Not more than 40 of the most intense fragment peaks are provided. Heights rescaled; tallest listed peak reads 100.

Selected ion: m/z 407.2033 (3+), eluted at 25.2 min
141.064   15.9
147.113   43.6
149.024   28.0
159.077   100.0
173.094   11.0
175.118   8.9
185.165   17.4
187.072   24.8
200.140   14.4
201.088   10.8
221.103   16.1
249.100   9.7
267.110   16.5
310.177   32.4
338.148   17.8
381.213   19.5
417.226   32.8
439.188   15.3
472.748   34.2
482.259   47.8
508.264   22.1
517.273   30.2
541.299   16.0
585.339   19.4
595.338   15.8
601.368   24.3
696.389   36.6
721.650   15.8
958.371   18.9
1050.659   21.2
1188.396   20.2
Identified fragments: 147.113 y1; 310.177 y2; 381.213 y3; 482.259 y4; 595.338 y5; 696.389 y6; 417.226 y7^2; 517.273 y9^2; 187.072 b2; 472.748 y8-18^2; 508.264 y9-18^2; 159.077 a2; 173.094 internal TA; 201.088 internal AE; 249.100 internal EH-18; 267.110 internal EH
Sequences that fit: {"DAAEHTLTAYK": "99%"}
Modifications: none; Calculated monoisotopic mass: 1218.5881 Da; Error: +0.0 ppm; Bonds covered: 8 of 10; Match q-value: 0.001; Neutral mass: 1218.588 Da; Order not shown by the fragments: D1-A2, A3-E4

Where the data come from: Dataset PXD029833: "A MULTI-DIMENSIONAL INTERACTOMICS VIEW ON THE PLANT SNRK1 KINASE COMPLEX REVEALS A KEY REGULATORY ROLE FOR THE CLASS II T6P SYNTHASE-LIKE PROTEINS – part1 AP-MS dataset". The sample material stems from Arabidopsis thaliana. Digestion enzyme: trypsin.